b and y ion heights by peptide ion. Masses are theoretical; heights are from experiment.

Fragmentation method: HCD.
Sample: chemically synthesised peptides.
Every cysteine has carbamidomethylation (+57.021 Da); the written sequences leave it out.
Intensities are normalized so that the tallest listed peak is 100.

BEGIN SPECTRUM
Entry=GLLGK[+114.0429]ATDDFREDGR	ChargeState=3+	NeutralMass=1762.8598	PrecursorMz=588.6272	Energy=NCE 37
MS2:
m/z = 171.113; rel_int = 22; label = b2
m/z = 175.119; rel_int = 7; label = y1
m/z = 232.140; rel_int = 84; label = y2
m/z = 284.197; rel_int = 4; label = b3
m/z = 316.659; rel_int = 1; label = y5^2
m/z = 341.218; rel_int = 1; label = b4
m/z = 347.167; rel_int = 8; label = y3
m/z = 390.193; rel_int = 87; label = y6^2
m/z = 447.707; rel_int = 25; label = y7^2
m/z = 476.210; rel_int = 8; label = y4
m/z = 505.220; rel_int = 5; label = y8^2
m/z = 555.744; rel_int = 20; label = y9^2
m/z = 583.356; rel_int = 2; label = b5
m/z = 591.263; rel_int = 78; label = y10^2
m/z = 712.332; rel_int = 34; label = y11^2
m/z = 740.842; rel_int = 100; label = y12^2
m/z = 779.379; rel_int = 9; label = y6
m/z = 797.384; rel_int = 36; label = y13^2
m/z = 894.406; rel_int = 4; label = y7
m/z = 1110.481; rel_int = 1; label = y9
END SPECTRUM

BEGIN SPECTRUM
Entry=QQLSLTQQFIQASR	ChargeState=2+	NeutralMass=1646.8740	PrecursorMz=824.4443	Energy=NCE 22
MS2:
m/z = 175.119; rel_int = 14; label = y1
m/z = 257.124; rel_int = 40; label = b2
m/z = 262.151; rel_int = 32; label = y2
m/z = 333.188; rel_int = 45; label = y3
m/z = 370.208; rel_int = 31; label = b3
m/z = 457.241; rel_int = 6; label = b4
m/z = 461.247; rel_int = 76; label = y4
m/z = 570.325; rel_int = 10; label = b5
m/z = 574.331; rel_int = 34; label = y5
m/z = 639.844; rel_int = 18; label = y11^2
m/z = 671.372; rel_int = 5; label = b6
m/z = 696.386; rel_int = 11; label = y12^2
m/z = 721.399; rel_int = 42; label = y6
m/z = 799.431; rel_int = 11; label = b7
m/z = 849.458; rel_int = 46; label = y7
m/z = 977.516; rel_int = 62; label = y8
m/z = 1074.558; rel_int = 6; label = b9
m/z = 1078.564; rel_int = 100; label = y9
m/z = 1187.642; rel_int = 11; label = b10
m/z = 1191.648; rel_int = 25; label = y10
m/z = 1278.680; rel_int = 57; label = y11
m/z = 1315.700; rel_int = 5; label = b11
m/z = 1391.764; rel_int = 39; label = y12
END SPECTRUM

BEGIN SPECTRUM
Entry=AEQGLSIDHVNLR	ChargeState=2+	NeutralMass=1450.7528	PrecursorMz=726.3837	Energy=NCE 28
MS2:
m/z = 175.119; rel_int = 30; label = y1
m/z = 201.087; rel_int = 21; label = b2
m/z = 288.203; rel_int = 56; label = y2
m/z = 329.146; rel_int = 11; label = b3
m/z = 386.167; rel_int = 26; label = b4
m/z = 402.246; rel_int = 24; label = y3
m/z = 477.262; rel_int = 15; label = y8^2
m/z = 499.251; rel_int = 14; label = b5
m/z = 501.314; rel_int = 16; label = y4
m/z = 533.804; rel_int = 9; label = y9^2
m/z = 562.315; rel_int = 21; label = y10^2
m/z = 586.283; rel_int = 5; label = b6
m/z = 626.344; rel_int = 49; label = y11^2
m/z = 638.373; rel_int = 53; label = y5
m/z = 690.865; rel_int = 14; label = y12^2
m/z = 699.367; rel_int = 3; label = b7
m/z = 753.400; rel_int = 52; label = y6
m/z = 814.394; rel_int = 3; label = b8
m/z = 866.484; rel_int = 35; label = y7
m/z = 951.453; rel_int = 8; label = b9
m/z = 953.516; rel_int = 100; label = y8
m/z = 1050.521; rel_int = 7; label = b10
m/z = 1066.600; rel_int = 16; label = y9
m/z = 1123.622; rel_int = 52; label = y10
m/z = 1164.564; rel_int = 10; label = b11
m/z = 1251.680; rel_int = 10; label = y11
m/z = 1277.648; rel_int = 5; label = b12
END SPECTRUM

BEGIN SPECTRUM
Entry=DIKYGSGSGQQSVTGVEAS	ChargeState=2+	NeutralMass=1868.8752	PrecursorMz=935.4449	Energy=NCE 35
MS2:
m/z = 106.050; rel_int = 90; label = y1
m/z = 177.087; rel_int = 43; label = y2
m/z = 229.118; rel_int = 100; label = b2
m/z = 306.130; rel_int = 46; label = y3
m/z = 357.213; rel_int = 27; label = b3
m/z = 405.198; rel_int = 10; label = y4
m/z = 520.277; rel_int = 60; label = b4
m/z = 561.265; rel_int = 22; label = b11^2
m/z = 563.267; rel_int = 31; label = y6
m/z = 577.298; rel_int = 28; label = b5
m/z = 604.781; rel_int = 22; label = b12^2
m/z = 664.330; rel_int = 30; label = b6
m/z = 704.839; rel_int = 22; label = b14^2
m/z = 721.352; rel_int = 18; label = b7
m/z = 808.384; rel_int = 15; label = b8
m/z = 993.464; rel_int = 49; label = b10
m/z = 1121.522; rel_int = 27; label = b11
m/z = 1208.554; rel_int = 22; label = b12
m/z = 1307.623; rel_int = 27; label = b13
END SPECTRUM

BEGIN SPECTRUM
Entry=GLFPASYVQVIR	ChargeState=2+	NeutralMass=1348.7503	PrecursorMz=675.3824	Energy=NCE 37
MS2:
m/z = 171.113; rel_int = 13; label = b2
m/z = 175.119; rel_int = 15; label = y1
m/z = 288.203; rel_int = 5; label = y2
m/z = 318.181; rel_int = 3; label = b3
m/z = 387.271; rel_int = 6; label = y3
m/z = 515.330; rel_int = 19; label = y4
m/z = 516.795; rel_int = 12; label = y9^2
m/z = 614.398; rel_int = 25; label = y5
m/z = 777.462; rel_int = 24; label = y6
m/z = 864.494; rel_int = 72; label = y7
m/z = 935.531; rel_int = 59; label = y8
m/z = 1032.584; rel_int = 100; label = y9
m/z = 1179.652; rel_int = 3; label = y10
END SPECTRUM

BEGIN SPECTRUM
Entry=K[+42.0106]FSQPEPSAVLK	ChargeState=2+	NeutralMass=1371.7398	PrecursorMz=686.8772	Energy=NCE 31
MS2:
m/z = 147.113; rel_int = 5; label = y1
m/z = 260.197; rel_int = 8; label = y2
m/z = 318.181; rel_int = 54; label = b2
m/z = 359.265; rel_int = 5; label = y3
m/z = 405.213; rel_int = 30; label = b3
m/z = 420.745; rel_int = 4; label = y8^2
m/z = 430.302; rel_int = 4; label = y4
m/z = 517.334; rel_int = 1; label = y5
m/z = 533.272; rel_int = 8; label = b4
m/z = 614.387; rel_int = 43; label = y6
m/z = 743.430; rel_int = 4; label = y7
m/z = 759.367; rel_int = 2; label = b6
m/z = 840.483; rel_int = 100; label = y8
m/z = 968.541; rel_int = 3; label = y9
m/z = 1014.489; rel_int = 2; label = b9
m/z = 1055.573; rel_int = 46; label = y10
m/z = 1113.557; rel_int = 1; label = b10
m/z = 1202.642; rel_int = 8; label = y11
END SPECTRUM

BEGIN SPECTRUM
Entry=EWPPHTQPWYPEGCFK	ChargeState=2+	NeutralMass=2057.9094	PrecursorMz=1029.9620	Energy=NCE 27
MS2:
m/z = 294.181; rel_int = 1; label = y2
m/z = 316.129; rel_int = 3; label = b2
m/z = 511.233; rel_int = 3; label = y4
m/z = 737.329; rel_int = 9; label = y6
m/z = 775.348; rel_int = 5; label = y12^2
m/z = 823.875; rel_int = 2; label = y13^2
m/z = 872.401; rel_int = 100; label = y14^2
m/z = 876.400; rel_int = 4; label = b7
m/z = 900.392; rel_int = 2; label = y7
m/z = 965.441; rel_int = 6; label = y15^2
m/z = 1183.524; rel_int = 10; label = y9
m/z = 1311.583; rel_int = 2; label = y10
m/z = 1322.595; rel_int = 2; label = b10
m/z = 1412.630; rel_int = 2; label = y11
m/z = 1646.742; rel_int = 1; label = y13
END SPECTRUM

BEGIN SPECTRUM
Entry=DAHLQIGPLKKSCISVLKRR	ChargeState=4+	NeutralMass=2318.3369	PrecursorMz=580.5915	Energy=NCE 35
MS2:
m/z = 175.119; rel_int = 82; label = y1
m/z = 187.071; rel_int = 9; label = b2
m/z = 283.140; rel_int = 4; label = b5^2
m/z = 286.703; rel_int = 4; label = y4^2
m/z = 324.130; rel_int = 88; label = b3
m/z = 331.220; rel_int = 3; label = y2
m/z = 336.237; rel_int = 3; label = y5^2
m/z = 368.193; rel_int = 7; label = b7^2
m/z = 379.753; rel_int = 3; label = y6^2
m/z = 416.252; rel_int = 8; label = y10^3
m/z = 436.295; rel_int = 3; label = y7^2
m/z = 437.214; rel_int = 26; label = b4
m/z = 458.950; rel_int = 12; label = y11^3
m/z = 496.645; rel_int = 1; label = y12^3
m/z = 516.311; rel_int = 11; label = y8^2
m/z = 528.996; rel_int = 22; label = y13^3
m/z = 548.003; rel_int = 41; label = y14^3
m/z = 559.827; rel_int = 84; label = y9^2
m/z = 565.273; rel_int = 41; label = b5
m/z = 583.322; rel_int = 1; label = b16^3
m/z = 585.698; rel_int = 23; label = y15^3
m/z = 623.874; rel_int = 100; label = y10^2
m/z = 628.384; rel_int = 18; label = y16^3
m/z = 666.079; rel_int = 35; label = y17^3
m/z = 678.357; rel_int = 12; label = b6
m/z = 687.922; rel_int = 53; label = y11^2
m/z = 711.765; rel_int = 5; label = y18^3
m/z = 735.378; rel_int = 24; label = b7
m/z = 744.464; rel_int = 19; label = y12^2
m/z = 792.990; rel_int = 23; label = y13^2
m/z = 821.501; rel_int = 32; label = y14^2
m/z = 878.043; rel_int = 16; label = y15^2
m/z = 942.072; rel_int = 3; label = y16^2
m/z = 945.515; rel_int = 4; label = b9
END SPECTRUM

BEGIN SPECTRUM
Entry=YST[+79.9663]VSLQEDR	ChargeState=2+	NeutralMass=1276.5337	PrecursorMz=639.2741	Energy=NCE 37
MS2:
m/z = 175.119; rel_int = 38; label = y1
m/z = 251.103; rel_int = 5; label = b2
m/z = 290.146; rel_int = 19; label = y2
m/z = 419.188; rel_int = 14; label = y3
m/z = 547.247; rel_int = 23; label = y4
m/z = 660.331; rel_int = 25; label = y5
m/z = 747.363; rel_int = 100; label = y6
m/z = 846.432; rel_int = 32; label = y7
END SPECTRUM

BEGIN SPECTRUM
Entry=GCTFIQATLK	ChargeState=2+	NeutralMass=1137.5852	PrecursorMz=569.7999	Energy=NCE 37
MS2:
m/z = 147.113; rel_int = 44; label = y1
m/z = 218.059; rel_int = 63; label = b2
m/z = 260.197; rel_int = 32; label = y2
m/z = 319.107; rel_int = 14; label = b3
m/z = 361.245; rel_int = 40; label = y3
m/z = 432.282; rel_int = 59; label = y4
m/z = 560.340; rel_int = 64; label = y5
m/z = 673.424; rel_int = 100; label = y6
m/z = 820.493; rel_int = 65; label = y7
m/z = 921.540; rel_int = 52; label = y8
END SPECTRUM